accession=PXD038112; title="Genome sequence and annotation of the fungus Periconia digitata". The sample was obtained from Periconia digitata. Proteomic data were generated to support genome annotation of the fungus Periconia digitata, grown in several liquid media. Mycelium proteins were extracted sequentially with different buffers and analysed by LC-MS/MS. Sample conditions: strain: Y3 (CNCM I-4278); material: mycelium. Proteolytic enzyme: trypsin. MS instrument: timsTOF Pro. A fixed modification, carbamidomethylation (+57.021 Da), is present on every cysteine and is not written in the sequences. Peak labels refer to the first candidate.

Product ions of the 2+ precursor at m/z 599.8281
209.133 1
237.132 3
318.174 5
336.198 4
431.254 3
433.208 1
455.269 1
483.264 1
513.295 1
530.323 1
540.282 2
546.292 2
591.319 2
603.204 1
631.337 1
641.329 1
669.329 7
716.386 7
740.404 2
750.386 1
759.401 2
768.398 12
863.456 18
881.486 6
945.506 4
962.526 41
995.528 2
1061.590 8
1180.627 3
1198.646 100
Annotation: 318.174 = y3 | 431.254 = y4 | 530.323 = y5 | 716.386 = y7 | 863.456 = y8 | 962.526 = y9 | 1061.590 = y10 | 237.132 = b2 | 336.198 = b3 | 483.264 = b4 | 540.282 = b5 | 669.329 = b6 | 768.398 = b7 | 881.486 = b8 | 995.528 = b9 | 513.295 = y5-NH3 | 945.506 = y9-NH3 | 750.386 = b7-H2O | 455.269 = a4 | 740.404 = a7 | 591.319 = precursor-NH3(2+) | 1198.646 = precursor
Proposed sequence: HVVFGEVINGK (0.99)
Modifications: none
Elemental formula: C55H87N15O15
Monoisotopic mass: 1197.6506 Da
Cleavages seen: 9 of 10
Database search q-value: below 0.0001
Organism: Periconia digitata
Stretches of unproven order: G10-K11